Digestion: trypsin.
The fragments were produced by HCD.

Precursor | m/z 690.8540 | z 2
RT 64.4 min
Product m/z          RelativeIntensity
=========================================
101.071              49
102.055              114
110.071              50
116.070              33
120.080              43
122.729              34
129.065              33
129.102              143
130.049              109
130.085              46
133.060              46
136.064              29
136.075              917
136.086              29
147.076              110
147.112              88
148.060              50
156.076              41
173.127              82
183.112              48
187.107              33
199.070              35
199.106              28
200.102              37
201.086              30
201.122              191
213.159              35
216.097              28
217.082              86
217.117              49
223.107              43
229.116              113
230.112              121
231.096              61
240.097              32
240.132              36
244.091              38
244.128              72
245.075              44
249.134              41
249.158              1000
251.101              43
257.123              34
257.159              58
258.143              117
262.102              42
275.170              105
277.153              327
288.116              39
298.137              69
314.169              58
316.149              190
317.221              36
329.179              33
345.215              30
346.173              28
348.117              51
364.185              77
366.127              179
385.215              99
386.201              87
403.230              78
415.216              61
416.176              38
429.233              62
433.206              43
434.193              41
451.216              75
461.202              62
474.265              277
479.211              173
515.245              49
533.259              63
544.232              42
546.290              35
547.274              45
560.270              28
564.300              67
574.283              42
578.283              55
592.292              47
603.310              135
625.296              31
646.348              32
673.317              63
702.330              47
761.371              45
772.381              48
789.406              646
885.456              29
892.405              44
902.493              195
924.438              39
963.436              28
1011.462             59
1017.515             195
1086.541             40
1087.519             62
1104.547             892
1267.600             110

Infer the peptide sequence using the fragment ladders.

Converting the precursor at m/z 690.8540 (2+) to neutral mass gives 1379.693 Da.

In the y series, reading runs from the C-terminus and begins at water plus a proton (19.018):
y1 147.112: +128.094 = K
y2 275.170: +128.058 = Q
y3 403.230: +128.060 = Q
y4 474.265: +71.035 = A
y5 603.310: +129.045 = E
y? 789.406: +186.096 = a gap consistent with W, or S + V
y? 902.493: +113.087 = L/I
y? 1017.515: +115.022 = D
y? 1104.547: +87.032 = S
y? 1267.600: +163.053 = Y
Interval from the last y ion to the full peptide (MH+): 113.10 = L/I

In the b series, reading runs from the N-terminus and begins at a proton (1.007):
b2 277.153: +276.146 = a gap consistent with L/I + Y
b3 364.185: +87.032 = S
b4 479.211: +115.026 = D
b5 592.292: +113.081 = L/I

Together the steps give LYSDL{186.096}EAQQK, with each open stretch written as its mass. Mass does not tell L from I, so L stands for either.

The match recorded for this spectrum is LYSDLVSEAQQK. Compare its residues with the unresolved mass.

186.096 Da is VS, whose residues add up to 186.100.
Calculated mass 1379.693 Da; observed 1379.693 Da.

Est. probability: 0.99
Peak annotations: y1 (147.112), y2 (275.170), y3 (403.230), y4 (474.265), y5 (603.310), y7 (789.406), y8 (902.493), y9 (1017.515), y10 (1104.547), y11 (1267.600), b2 (277.153), b3 (364.185), b4 (479.211), b5 (592.292), y1-H2O (129.102), y1-NH3 (130.085), y2-H2O (257.159), y2-NH3 (258.143), y3-H2O (385.215), y3-NH3 (386.201), y6-NH3 (673.317), y7-NH3 (772.381), y8-NH3 (885.456), y10-H2O (1086.541), y10-NH3 (1087.519), b3-H2O (346.173), b4-H2O (461.202), b5-H2O (574.283), a2 (249.158), a4 (451.216), a5 (564.300), int VS (187.107), int SE-H2O (199.070), int AQ (200.102), int EA (201.086), int DL-CO (201.122), int LV (213.159), int SE (217.082), int YS-CO (223.107), int DL (229.116), int YS (251.101), int QQ (257.123), int SEA (288.116), int SDL-H2O (298.137), int SDL (316.149), int YSD-H2O (348.117), int YSD (366.127), int SDLV (415.216), int SEAQ (416.176), int LVSE (429.233), imm Q (101.071), imm E (102.055), imm Y (136.075)